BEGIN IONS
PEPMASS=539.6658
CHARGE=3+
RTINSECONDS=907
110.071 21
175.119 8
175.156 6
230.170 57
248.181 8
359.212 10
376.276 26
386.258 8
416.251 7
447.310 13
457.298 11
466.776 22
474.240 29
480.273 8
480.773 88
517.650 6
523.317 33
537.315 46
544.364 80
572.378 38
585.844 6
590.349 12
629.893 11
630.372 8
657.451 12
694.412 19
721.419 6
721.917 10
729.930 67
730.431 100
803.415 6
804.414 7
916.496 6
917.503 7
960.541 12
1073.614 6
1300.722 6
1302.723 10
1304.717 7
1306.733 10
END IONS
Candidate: [TMT6plex]-EDK[TMT6plex]EIPAK[TMT6plex] - secure
PTMs: a TMT 6/10/11-plex tag on the N-terminus, a TMT 6/10/11-plex tag on K3 and a TMT 6/10/11-plex tag on K8
Molecular formula: C64[13C]12H128N13[15N]3O21
Calculated mass: 1615.9754 Da
Intensity explained: 52%
Bonds covered: 7 of 7
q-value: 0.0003
Protein match: inorganic diphosphatase (PPA2, A0A8V0XKR9)
Location: 79-86
Precursor neutral mass: 1615.976 Da
Residues whose order the peaks leave open: none
Annotated peaks: 480.773 is b4 2+, 544.364 is y3, 230.170 is intact tag, 537.315 is b5 2+, 572.378 is y6 2+, 474.240 is b2, 376.276 is y1, 447.310 is y2, 657.451 is y4, 960.541 is b4, 629.893 is y7 2+, 359.212 is b1, 416.251 is b3 2+, 585.844 is b6 2+, 1073.614 is b5

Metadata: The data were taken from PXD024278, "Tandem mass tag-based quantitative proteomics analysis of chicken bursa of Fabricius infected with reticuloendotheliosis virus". The sample was prepared from Gallus gallus. The study examines how reticuloendotheliosis virus infection changes the proteome of the chicken bursa of Fabricius over time. Uninfected control chickens were compared with chickens 7, 14, 21 and 28 days after intraperitoneal infection, three chickens per group, using TMT labelling with all groups pooled in each multiplexed set. Recorded for this sample: strain: specific-pathogen-free chicken; material: bursa of Fabricius; fraction: 8. The enzyme used for digestion was trypsin. For these measurements the instrument was Q Exactive Plus and fragmentation was done by HCD.